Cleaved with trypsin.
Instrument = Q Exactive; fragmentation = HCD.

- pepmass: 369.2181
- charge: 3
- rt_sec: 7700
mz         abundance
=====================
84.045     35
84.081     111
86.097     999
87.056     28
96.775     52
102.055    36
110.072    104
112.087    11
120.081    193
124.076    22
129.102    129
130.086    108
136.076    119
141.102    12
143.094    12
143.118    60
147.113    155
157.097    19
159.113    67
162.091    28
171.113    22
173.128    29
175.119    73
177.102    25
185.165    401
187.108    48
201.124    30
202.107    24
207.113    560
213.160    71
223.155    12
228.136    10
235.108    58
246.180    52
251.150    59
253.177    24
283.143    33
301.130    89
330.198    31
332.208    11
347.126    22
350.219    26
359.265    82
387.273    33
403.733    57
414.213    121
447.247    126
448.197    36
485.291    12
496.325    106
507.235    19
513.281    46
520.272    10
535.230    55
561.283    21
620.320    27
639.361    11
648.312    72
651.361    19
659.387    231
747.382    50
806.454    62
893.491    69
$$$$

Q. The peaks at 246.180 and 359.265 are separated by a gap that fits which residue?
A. The separation is 113.085, consistent with leucine or isoleucine (L/I) at residue mass 113.084.

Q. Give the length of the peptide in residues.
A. It has 9 residues.

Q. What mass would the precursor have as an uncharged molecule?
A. 1104.632 Da [(m/z − 1.00728) × 3].

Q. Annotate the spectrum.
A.
147.113: y1
246.180: y2
359.265: y3
496.325: y4
659.387: y5
330.198: y5 2+
806.454: y6
403.733: y6 2+
893.491: y7
213.160: b2
747.382: b6
129.102: y1-H2O
130.086: y1-NH3
185.165: a2
159.113: int(VS-CO)
187.108: int(VS)
207.113: int(SF-CO)
223.155: int(HL-CO)
235.108: int(SF)
251.150: int(HL)
301.130: int(YH)
350.219: int(HLV)
414.213: int(YHL)
448.197: int(FYH)
513.281: int(YHLV)
535.230: int(SFYH)
561.283: int(FYHL)
84.081: K-NH3 immonium
86.097: L/I immonium
110.072: H immonium
120.081: F immonium
136.076: Y immonium

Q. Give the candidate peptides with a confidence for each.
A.
* LVSFYHLVK	0.99

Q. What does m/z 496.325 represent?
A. m/z: 496.325 | Ion: y4 | Description: the last 4 residues (HLVK), charge 1+

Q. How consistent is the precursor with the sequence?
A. Since the calculated m/z is 369.2183, the error works out to -0.6 ppm.

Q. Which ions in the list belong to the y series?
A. y1, y2, y3, y4, y5, y6 and y7.

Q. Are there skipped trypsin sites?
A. No missed cleavages.